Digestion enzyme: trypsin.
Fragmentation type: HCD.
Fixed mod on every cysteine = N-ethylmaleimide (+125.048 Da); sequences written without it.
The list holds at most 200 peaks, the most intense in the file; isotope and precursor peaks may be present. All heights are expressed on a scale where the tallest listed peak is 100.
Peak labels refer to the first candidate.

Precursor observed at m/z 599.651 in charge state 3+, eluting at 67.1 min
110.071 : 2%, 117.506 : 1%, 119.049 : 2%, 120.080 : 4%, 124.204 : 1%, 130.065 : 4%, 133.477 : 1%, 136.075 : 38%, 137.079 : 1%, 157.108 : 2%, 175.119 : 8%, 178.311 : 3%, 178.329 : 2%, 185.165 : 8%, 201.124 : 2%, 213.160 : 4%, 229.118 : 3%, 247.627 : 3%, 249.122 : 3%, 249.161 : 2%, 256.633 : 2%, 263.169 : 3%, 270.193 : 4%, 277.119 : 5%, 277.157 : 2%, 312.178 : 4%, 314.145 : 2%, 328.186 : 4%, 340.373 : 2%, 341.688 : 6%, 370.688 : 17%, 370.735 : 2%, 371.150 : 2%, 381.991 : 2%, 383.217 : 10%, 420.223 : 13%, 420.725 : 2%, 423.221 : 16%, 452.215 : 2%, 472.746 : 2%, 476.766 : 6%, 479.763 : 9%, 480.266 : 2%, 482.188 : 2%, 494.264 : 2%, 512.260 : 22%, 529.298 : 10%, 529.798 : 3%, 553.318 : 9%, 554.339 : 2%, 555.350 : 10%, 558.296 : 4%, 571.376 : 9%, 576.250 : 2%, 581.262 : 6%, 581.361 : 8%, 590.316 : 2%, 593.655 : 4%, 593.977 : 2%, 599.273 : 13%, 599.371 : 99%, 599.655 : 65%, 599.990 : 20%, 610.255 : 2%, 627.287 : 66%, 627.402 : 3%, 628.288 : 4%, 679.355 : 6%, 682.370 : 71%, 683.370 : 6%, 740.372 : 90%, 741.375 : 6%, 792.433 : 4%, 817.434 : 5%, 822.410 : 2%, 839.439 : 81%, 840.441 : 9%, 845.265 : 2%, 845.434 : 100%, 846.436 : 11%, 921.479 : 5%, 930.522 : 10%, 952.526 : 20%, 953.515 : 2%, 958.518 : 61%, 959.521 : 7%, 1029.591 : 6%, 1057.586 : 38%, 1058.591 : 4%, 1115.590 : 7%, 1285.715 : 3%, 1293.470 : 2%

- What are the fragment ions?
  110.07 Imm-H, 136.08 Imm-Y, 137.08 Imm-Y M+1, 157.11 y(1)-H2O, 175.12 y(1), 185.17 internal IV-CO, 201.12 internal ID-CO, 213.16 internal IV, 229.12 internal ID, 247.63 y(4)-H2O++, 249.16 internal YI-CO, 256.63 y(4)++, 270.19 b(2), 277.16 internal YI, 312.18 y(2), 314.15 y(5)++, 328.19 internal VID, 341.69 b(5)++, 370.69 y(6)++, 383.22 y(3), 420.22 y(7)++, 420.73 y(7)++ M+1, 423.22 b(6)++, 476.77 y(8)++, 479.76 b(7)++, 480.27 b(7)++ M+1, 512.26 y(4), 529.30 b(8)++, 529.80 b(8)++ M+1, 558.30 y(9)++, 576.25 internal PWEY, 593.66 prec-H2O+++, 593.98 prec-NH3+++, 599.66 prec+++, 599.99 prec+++ M+1, 610.26 y(5)-NH3, 627.29 y(5), 628.29 y(5) M+1, 682.37 b(5), 683.37 b(5) M+1, 740.37 y(6), 741.38 y(6) M+1, 817.43 a(6), 822.41 y(7)-NH3, 839.44 y(7), 840.44 y(7) M+1, 845.43 b(6), 846.44 b(6) M+1, 930.52 a(7), 952.53 y(8), 958.52 b(7), 959.52 b(7) M+1, 1029.59 a(8), 1057.59 b(8), 1058.59 b(8) M+1, 1115.59 y(9)

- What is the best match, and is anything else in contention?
  * RIPWEYIVIDEAHR (prob. 99%)